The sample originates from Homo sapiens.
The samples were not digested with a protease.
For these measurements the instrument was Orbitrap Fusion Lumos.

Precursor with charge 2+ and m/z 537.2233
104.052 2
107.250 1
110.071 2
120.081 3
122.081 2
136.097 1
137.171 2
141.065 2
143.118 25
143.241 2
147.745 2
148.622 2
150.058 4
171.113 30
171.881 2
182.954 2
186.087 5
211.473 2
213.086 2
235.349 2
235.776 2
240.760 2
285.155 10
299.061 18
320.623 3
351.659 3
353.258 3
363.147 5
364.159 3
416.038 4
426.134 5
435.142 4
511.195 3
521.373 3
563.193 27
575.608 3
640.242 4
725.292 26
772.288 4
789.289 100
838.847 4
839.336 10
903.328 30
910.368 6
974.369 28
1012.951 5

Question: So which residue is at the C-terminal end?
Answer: The residue is methionine (M).

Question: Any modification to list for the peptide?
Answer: The answer is yes: oxidation on M7.

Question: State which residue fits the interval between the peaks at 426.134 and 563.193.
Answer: The two peaks differ by 137.059; this matches histidine (H), residue mass 137.059.

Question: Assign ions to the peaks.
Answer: imm. M 104.052 | imm. H 110.071 | a2 143.118 | y1 150.058 | b2 171.113 | int. AN 186.087 | b3 285.155 | int. PEH 364.159 | y3 426.134 | int. PEHM[Oxidation] 511.195 | y4 563.193 | int. PEHM[Oxidation]E 640.242 | y6-CH4SO 725.292 | y6 789.289 | y7-CH4SO 839.336 | y7 903.328 | y8-CH4SO 910.368 | y8 974.369

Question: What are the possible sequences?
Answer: VANPEHM[Oxidation]EM (high, 98%)